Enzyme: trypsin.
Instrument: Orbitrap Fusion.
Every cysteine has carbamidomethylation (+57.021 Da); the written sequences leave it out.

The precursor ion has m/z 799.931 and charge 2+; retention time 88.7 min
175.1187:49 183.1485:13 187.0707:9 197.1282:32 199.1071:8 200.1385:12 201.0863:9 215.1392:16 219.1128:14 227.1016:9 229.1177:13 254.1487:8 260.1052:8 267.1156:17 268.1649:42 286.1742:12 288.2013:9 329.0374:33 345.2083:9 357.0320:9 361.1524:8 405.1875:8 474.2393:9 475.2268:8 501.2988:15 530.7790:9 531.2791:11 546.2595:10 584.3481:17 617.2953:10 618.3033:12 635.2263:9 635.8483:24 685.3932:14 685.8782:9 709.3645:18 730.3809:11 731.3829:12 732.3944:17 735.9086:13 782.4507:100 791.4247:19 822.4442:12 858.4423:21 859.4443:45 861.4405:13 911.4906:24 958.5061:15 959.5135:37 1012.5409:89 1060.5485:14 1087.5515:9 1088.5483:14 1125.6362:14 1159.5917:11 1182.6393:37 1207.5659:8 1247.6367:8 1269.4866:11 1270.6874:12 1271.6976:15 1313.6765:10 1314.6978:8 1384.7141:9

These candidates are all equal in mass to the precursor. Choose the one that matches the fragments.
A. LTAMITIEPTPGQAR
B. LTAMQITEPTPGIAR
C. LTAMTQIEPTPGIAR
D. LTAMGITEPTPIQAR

D. Series b and y, matched ions: 6 for A, 6 for B, 6 for C and 13 for D.

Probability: 99%
Peak annotations:
175.1187	y1
584.3481	y5
685.3932	y6
782.4507	y7
911.4906	y8
1012.5409	y9
1125.6362	y10
1182.6393	y11
1313.6765	y12
1384.7141	y13
215.1392	b2
286.1742	b3
474.2393	b5
197.1282	b2-H2O
268.1649	b3-H2O
791.4247	parent-NH3²⁺
199.1071	int PT
227.1016	int EP
260.1052	int AMG
361.1524	int TAMG